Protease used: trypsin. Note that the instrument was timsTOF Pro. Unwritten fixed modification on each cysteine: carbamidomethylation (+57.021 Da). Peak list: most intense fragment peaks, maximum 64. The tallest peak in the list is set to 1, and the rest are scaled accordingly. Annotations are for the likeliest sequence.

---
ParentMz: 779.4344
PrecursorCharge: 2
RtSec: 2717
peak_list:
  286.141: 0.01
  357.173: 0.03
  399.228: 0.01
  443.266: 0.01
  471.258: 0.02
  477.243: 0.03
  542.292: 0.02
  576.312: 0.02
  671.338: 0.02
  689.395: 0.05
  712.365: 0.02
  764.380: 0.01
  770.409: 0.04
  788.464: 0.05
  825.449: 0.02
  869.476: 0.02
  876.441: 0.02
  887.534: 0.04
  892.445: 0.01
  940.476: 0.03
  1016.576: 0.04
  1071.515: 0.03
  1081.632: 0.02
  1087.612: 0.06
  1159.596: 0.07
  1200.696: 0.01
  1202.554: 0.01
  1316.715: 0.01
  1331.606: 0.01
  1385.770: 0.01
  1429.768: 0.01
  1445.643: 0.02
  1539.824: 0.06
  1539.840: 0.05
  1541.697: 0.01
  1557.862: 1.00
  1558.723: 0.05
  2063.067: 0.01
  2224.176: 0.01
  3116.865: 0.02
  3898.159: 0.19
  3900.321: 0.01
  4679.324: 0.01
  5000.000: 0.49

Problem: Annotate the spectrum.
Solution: {"443.27": "a4", "471.26": "b4", "477.24": "y5", "542.29": "b5", "576.31": "y6", "671.34": "b6", "689.40": "y7", "770.41": "b7", "788.46": "y8", "869.48": "b8", "887.53": "y9", "1016.58": "y10", "1081.63": "b10", "1087.61": "y11", "1200.70": "y12", "1429.77": "y14", "1557.86": "prec"}

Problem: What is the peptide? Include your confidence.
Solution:
1. KNDIAEVVLVGGSTR: very strong
Further peaks fit a co-eluting peptide: LNEMMDIEIEHGK, 2+, precursor 779.87. Ions: y6 712.37, y7 825.45, y8 940.48, y9 1071.52, y10 1202.55, y11 1331.61, y12 1445.64